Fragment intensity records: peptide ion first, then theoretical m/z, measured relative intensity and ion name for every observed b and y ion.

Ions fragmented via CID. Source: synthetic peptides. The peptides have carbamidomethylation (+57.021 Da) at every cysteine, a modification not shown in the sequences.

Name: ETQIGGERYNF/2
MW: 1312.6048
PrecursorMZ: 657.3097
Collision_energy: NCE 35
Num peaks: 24
231.098 30 b2
280.129 106 y2
359.156 182 b3
364.672 30 y5^2
421.693 15 y7^2
436.217 30 b8^2
443.193 121 y3
472.240 182 b4
478.235 30 y8^2
517.749 30 b9^2
529.262 121 b5
542.265 227 y9^2
574.770 469 b10^2
586.283 45 b6
599.294 242 y4
715.326 45 b7
728.336 76 y5
785.358 288 y6
842.379 999 y7
871.427 121 b8
955.463 227 y8
1034.490 121 b9
1083.522 30 y9
1148.533 45 b10

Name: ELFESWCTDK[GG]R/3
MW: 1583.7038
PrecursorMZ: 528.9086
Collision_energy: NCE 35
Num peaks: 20
175.119 31 y1
209.132 31 y2^2
243.134 109 b2
266.646 78 y3^2
317.169 281 y4^2
390.202 31 b3
397.185 593 y5^2
417.257 172 y2
490.224 905 y6^2
519.245 500 b4
532.284 31 y3
533.740 453 y7^2
598.262 999 y8^2
606.277 47 b5
633.331 219 y4
671.796 843 y9^2
705.803 16 b10^2
728.338 31 y10^2
792.356 16 b6
793.362 250 y5

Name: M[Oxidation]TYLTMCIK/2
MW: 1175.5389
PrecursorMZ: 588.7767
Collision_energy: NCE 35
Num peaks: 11
249.090 470 b2
412.154 411 b3
420.228 176 y3
525.238 353 b4
551.268 353 y4
626.285 118 b5
652.316 881 y5
765.400 999 y6
928.463 940 y7
1029.511 59 y8
1030.441 118 b8

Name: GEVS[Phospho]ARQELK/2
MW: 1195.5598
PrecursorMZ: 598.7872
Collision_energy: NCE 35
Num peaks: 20
187.071 50 b2
260.197 999 y2
286.140 20 b3
337.203 10 y5^2
372.722 100 y6^2
389.239 80 y3
453.138 80 b4
456.221 220 y7^2
505.755 529 y8^2
517.298 150 y4
524.175 50 b5
525.734 30 b9^2
570.276 40 y9^2
673.399 180 y5
680.276 120 b6
744.436 460 y6
808.335 90 b7
911.435 120 y7
937.378 789 b8
1050.462 340 b9

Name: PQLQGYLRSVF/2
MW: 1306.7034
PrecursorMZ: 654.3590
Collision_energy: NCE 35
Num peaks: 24
226.119 400 b2
265.155 10 y2
339.203 220 b3
352.187 20 y3
421.232 10 y7^2
467.261 180 b4
478.769 420 b8^2
508.288 300 y4
522.285 579 b9^2
524.283 40 b5
541.803 20 y9^2
571.819 999 b10^2
605.833 20 y10^2
621.372 200 y5
687.346 60 b6
784.435 130 y6
800.430 110 b7
841.457 639 y7
956.531 80 b8
969.515 380 y8
1043.563 40 b9
1082.599 709 y9
1142.632 60 b10
1210.658 40 y10

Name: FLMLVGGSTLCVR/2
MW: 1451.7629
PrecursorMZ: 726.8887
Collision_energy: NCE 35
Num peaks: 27
261.160 60 b2
274.187 20 y2
392.200 140 b3
425.216 30 y8^2
434.218 190 y3
474.750 20 y9^2
505.284 150 b4
531.292 70 y10^2
547.302 140 y4
596.812 160 y11^2
604.353 440 b5
648.350 160 y5
653.354 120 y12^2
661.374 210 b6
718.396 470 b7
735.382 80 y6
792.403 300 y7
805.428 70 b8
849.425 999 y8
906.475 50 b9
948.493 300 y9
1019.559 70 b10
1061.577 110 y10
1179.590 30 b11
1192.618 50 y11
1278.658 60 b12
1305.702 30 y12

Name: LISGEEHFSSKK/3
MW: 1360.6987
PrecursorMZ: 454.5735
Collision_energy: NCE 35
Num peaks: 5
227.175 70 b2
449.272 30 y4
524.757 20 y9^2
568.273 999 y10^2
624.815 30 y11^2

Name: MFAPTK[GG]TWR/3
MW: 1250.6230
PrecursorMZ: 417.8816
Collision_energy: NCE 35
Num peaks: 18
175.119 110 y1
231.627 20 y3^2
279.116 230 b2
350.153 220 b3
352.696 150 y4^2
361.198 210 y2
395.699 250 b6^2
403.219 100 y5^2
446.223 50 b7^2
447.206 30 b4
451.746 649 y6^2
462.246 370 y3
487.264 859 y7^2
539.263 30 b8^2
548.254 60 b5
560.799 999 y8^2
704.384 20 y4
902.484 20 y6